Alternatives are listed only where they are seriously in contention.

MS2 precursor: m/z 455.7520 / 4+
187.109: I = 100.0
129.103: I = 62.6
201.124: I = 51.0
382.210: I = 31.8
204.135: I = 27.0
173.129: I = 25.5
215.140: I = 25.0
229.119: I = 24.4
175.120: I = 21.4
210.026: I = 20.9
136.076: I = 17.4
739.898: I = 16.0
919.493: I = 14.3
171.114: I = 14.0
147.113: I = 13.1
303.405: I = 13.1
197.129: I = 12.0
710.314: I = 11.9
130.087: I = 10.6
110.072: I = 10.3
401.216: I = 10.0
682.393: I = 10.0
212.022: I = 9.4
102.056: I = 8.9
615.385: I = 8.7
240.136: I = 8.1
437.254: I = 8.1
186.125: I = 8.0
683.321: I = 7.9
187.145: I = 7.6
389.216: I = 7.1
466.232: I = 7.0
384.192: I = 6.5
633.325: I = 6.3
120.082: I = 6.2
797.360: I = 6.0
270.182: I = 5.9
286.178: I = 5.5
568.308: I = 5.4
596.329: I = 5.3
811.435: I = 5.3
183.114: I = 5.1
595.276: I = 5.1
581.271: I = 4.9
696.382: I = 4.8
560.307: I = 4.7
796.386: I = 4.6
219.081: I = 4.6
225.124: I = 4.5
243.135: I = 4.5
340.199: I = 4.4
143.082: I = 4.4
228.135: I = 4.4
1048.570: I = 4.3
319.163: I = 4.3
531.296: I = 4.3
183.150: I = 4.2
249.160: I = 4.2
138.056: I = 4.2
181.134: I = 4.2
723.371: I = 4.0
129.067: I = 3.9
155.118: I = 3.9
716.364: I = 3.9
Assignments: y2-NH3+ = 187.109; y1-H2O+ = 129.103; a2+ = 201.124; y2+ = 204.135; b2+ = 229.119; y13++ = 739.898; y8+ = 919.493; y1+ = 147.113; y1-NH3+ = 130.087; immonium E = 102.056; y2-H2O+ = 186.125; y4+ = 466.232; immonium F = 120.082; y5+ = 595.276; y12++ = 696.382; y3+ = 319.163; y14+++ = 531.296; y6+ = 723.371; PVKEFN(deam) internal = 716.364
Sequence: VEISSEKKPVKEFN(deam)GK 0.99
Mods: deamidation on N14
Formula: C81H134N20O27
Error: +3.4 ppm
Bond coverage: 10 of 15
Order not fixed by the main ion series: V1-E2, S5-K8, P9-V10

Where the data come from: This one is from Drosophila melanogaster. The enzyme used for digestion was trypsin. Fragmentation | HCD.